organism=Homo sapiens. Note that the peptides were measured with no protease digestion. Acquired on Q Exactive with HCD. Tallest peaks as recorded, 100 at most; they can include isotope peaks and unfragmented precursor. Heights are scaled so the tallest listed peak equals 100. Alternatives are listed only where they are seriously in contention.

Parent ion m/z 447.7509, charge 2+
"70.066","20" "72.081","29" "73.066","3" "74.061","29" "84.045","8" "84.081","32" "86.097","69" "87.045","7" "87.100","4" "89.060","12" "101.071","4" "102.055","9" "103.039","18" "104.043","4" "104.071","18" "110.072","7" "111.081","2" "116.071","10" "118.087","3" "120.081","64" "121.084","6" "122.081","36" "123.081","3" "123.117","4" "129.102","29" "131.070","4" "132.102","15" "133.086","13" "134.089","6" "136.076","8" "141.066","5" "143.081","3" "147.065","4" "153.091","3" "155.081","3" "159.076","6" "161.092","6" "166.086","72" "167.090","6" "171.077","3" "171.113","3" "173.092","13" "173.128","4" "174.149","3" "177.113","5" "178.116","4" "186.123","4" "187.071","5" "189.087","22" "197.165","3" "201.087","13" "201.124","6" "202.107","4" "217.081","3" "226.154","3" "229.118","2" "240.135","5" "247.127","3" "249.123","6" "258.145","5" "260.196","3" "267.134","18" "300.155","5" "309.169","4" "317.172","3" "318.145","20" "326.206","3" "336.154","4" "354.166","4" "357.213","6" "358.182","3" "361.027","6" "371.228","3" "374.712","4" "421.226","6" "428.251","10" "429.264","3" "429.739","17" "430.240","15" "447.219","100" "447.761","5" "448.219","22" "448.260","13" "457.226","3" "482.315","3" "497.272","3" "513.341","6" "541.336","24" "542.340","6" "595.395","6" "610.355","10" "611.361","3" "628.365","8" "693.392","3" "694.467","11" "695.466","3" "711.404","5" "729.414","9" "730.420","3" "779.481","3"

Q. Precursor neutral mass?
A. Applying (m/z − 1.00728) × 2 yields 893.487 Da.

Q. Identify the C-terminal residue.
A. Phenylalanine, written F.

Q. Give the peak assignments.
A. 166.086 y1 +F, 267.134 y2 +T, 354.166 y3 +S, 258.145 b2 +KE, 357.213 b3 +V, 428.251 b4 +A, 541.336 b5 +I, 628.365 b6 +S, 729.414 b7 +T, 249.123 y2-H2O, 336.154 y3-H2O, 240.135 b2-H2O, 610.355 b6-H2O, 711.404 b7-H2O, 513.341 a5, 300.155 int. EVA, 371.228 int. VAIS, 72.081 immonium V, 74.061 immonium T, 84.045 immonium E-H2O, 84.081 immonium K-NH3, 86.097 immonium L/I, 102.055 immonium E, 120.081 immonium F, 87.100 immonium L/I M+1, 121.084 immonium F M+1, 167.090 y1 M+1, 542.340 b5 M+1, 611.361 b6-H2O M+1, 730.420 b7 M+1

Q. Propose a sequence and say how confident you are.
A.
  KEVAISTF (confidence 99%)

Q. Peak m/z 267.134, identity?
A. Peak m/z 267.134 -> y2: the last 2 residues (TF), charge 1+.

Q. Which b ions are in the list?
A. b2, b3, b4, b5, b6 and b7.

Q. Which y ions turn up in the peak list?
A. y1, y2 and y3.

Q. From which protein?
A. BRCA1-A complex subunit RAP80 (UIMC1, Q96RL1), residues 490 to 497.